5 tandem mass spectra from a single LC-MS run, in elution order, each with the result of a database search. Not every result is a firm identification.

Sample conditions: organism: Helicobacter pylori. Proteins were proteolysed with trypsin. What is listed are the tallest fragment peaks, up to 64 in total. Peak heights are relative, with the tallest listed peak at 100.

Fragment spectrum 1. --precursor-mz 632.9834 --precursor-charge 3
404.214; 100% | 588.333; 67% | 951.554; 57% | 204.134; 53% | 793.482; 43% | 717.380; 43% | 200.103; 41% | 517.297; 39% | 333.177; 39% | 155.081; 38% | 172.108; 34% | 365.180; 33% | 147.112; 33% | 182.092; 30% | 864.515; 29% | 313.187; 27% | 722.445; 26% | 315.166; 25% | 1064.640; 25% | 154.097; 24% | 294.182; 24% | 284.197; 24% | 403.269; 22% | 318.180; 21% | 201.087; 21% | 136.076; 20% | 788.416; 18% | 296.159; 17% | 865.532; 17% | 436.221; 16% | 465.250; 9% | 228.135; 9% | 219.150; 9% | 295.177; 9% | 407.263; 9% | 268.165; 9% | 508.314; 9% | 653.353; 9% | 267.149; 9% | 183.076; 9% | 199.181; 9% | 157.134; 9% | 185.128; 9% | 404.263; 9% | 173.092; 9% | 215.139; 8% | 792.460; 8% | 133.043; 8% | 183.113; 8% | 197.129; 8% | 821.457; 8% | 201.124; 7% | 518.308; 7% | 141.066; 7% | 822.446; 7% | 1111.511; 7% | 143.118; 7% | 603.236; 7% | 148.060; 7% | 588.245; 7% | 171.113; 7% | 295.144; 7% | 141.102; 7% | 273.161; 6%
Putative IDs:
1) IGIFFGTDSGNAEAIAE[Carbamidomethyl]K (possible, 60%)
2) IGIFFGTDSGNAEAIAEK[Carbamidomethyl] (unlikely, 15%)
Assignments (top candidate): 147.112 -> y1; 333.177 -> y2; 404.214 -> y3; 517.297 -> y4; 588.333 -> y5; 717.380 -> y6; 788.416 -> y7; 171.113 -> b2; 284.197 -> b3; 315.166 -> y2-18; 143.118 -> a2; 318.180 -> GIF internal; 465.250 -> GIFF internal; 518.308 -> y4 M+1

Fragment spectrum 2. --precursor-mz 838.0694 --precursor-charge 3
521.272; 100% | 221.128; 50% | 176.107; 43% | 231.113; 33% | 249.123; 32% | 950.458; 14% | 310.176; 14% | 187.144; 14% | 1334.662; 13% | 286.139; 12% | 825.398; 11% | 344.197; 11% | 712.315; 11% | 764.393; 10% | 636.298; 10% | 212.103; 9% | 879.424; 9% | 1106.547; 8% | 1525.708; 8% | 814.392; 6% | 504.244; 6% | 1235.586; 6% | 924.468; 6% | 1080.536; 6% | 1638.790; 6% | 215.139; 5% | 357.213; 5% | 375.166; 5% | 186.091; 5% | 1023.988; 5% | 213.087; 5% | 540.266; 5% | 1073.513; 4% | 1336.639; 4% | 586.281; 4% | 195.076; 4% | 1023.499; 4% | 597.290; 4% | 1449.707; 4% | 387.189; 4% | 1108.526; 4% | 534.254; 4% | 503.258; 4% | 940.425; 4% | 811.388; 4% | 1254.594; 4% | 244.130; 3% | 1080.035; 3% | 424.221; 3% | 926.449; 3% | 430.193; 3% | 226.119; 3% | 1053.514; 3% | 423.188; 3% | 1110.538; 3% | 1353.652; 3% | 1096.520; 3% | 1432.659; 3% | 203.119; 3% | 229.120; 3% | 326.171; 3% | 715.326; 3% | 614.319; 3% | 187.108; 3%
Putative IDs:
1) FTLGDVEM[Carbamidomethyl]LDVEGVADKDPNYK (possible, 45%)
2) FTLGDVE[Carbamidomethyl]MLDVEGVADKDPNYK (unlikely, 25%)
Assignments (top candidate): 310.176 -> y2; 424.221 -> y3; 521.272 -> y4; 636.298 -> y5; 764.393 -> y6; 879.424 -> y7; 1106.547 -> y10; 1235.586 -> y11; 1334.662 -> y12; 1449.707 -> y13; 940.425 -> y16^2+; 249.123 -> b2; 534.254 -> b5; 503.258 -> y4-18; 504.244 -> y4-17; 1432.659 -> y13-17; 231.113 -> b2-18; 344.197 -> b3-18; 221.128 -> a2; 187.144 -> TL-28 internal; 212.103 -> PN internal; 213.087 -> DP internal; 215.139 -> TL internal; 229.120 -> VE internal; 244.130 -> DK internal; 286.139 -> LGD internal; 375.166 -> PNY internal; 387.189 -> TLGD internal; 430.193 -> ADKD internal

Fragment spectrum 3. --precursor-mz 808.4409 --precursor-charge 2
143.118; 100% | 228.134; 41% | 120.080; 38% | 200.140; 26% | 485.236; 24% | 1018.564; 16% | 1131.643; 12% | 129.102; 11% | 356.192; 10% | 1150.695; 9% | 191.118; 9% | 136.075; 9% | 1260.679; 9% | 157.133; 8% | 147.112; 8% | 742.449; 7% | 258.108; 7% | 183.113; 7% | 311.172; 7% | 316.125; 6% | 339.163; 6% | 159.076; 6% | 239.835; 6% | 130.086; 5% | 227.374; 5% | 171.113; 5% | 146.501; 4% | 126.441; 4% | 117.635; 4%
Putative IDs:
1) [Carbamidomethyl]-IGQEITC[Carbamidomethyl]VVVAIEK (unlikely, 35%)
Assignments: 147.112 -> y1; 1018.564 -> y9; 1131.643 -> y10; 1260.679 -> y11; 171.113 -> b1; 228.134 -> b2; 356.192 -> b3; 485.236 -> b4; 129.102 -> y1-18; 130.086 -> y1-17; 339.163 -> b3-17; 143.118 -> a1; 200.140 -> a2; 258.108 -> QE internal

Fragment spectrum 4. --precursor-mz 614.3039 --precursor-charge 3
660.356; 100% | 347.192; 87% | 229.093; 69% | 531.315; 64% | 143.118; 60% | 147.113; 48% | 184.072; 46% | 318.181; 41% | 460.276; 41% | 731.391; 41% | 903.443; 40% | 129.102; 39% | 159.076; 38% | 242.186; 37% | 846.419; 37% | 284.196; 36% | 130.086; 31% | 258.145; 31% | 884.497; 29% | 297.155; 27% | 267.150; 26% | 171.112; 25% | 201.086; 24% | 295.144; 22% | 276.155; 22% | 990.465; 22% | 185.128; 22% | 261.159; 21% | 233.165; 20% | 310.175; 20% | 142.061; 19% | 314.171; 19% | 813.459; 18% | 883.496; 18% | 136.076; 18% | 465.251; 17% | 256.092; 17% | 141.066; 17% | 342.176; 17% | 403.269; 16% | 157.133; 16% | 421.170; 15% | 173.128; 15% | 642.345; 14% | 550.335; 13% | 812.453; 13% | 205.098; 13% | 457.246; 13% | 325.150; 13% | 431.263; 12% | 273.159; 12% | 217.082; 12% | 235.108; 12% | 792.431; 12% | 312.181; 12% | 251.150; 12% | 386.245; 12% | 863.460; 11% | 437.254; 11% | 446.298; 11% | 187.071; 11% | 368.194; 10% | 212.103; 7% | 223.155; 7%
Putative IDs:
1) IGIFFGTDSGN[Deamidated]AEAIAEK (confident, 99%)
Calculated mass: 1839.8891 Da
Mass error: +0.4 ppm
Species: Helicobacter pylori
Assignments: 147.113 -> y1; 276.155 -> y2; 347.192 -> y3; 460.276 -> y4; 531.315 -> y5; 660.356 -> y6; 731.391 -> y7; 846.419 -> y8; 903.443 -> y9; 990.465 -> y10; 171.112 -> b2; 284.196 -> b3; 431.263 -> b4; 129.102 -> y1-18; 130.086 -> y1-17; 258.145 -> y2-18; 642.345 -> y6-18; 143.118 -> a2; 403.269 -> a4; 141.066 -> GT-18 internal; 157.133 -> AI-28 internal; 159.076 -> GT internal; 185.128 -> AI internal; 187.071 -> N[Deamidated]A internal; 201.086 -> AE internal; 205.098 -> FG internal; 217.082 -> TD internal; 233.165 -> IF-28 internal; 261.159 -> IF internal; 267.150 -> FF-28 internal; 295.144 -> FF internal; 314.171 -> EAI internal; 318.181 -> GIF internal; 421.170 -> FGTD internal; 465.251 -> GIFF internal

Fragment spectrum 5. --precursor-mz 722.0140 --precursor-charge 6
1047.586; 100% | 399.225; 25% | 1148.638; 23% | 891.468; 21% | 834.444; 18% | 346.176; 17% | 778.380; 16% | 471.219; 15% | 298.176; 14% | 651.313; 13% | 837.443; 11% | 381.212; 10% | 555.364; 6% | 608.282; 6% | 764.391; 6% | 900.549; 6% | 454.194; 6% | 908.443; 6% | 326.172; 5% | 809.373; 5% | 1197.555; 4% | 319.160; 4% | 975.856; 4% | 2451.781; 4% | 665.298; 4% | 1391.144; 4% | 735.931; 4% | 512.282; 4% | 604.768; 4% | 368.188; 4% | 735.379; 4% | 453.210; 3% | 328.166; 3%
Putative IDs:
1) [Carbamidomethyl]-VAGEHNILPASTNPTIPFTVNTEAEHMDMLMVC[Carbamidomethyl]HHLDK (unlikely, 30%)
2) VAGEH[Carbamidomethyl]NILPASTNPTIPFTVNTEAEHMDMLMVC[Carbamidomethyl]HHLDK (unlikely, 5%)
Assignments (top candidate): 512.282 -> y4; 809.373 -> y6; 908.443 -> y7; 665.298 -> b6; 778.380 -> b7; 891.468 -> b8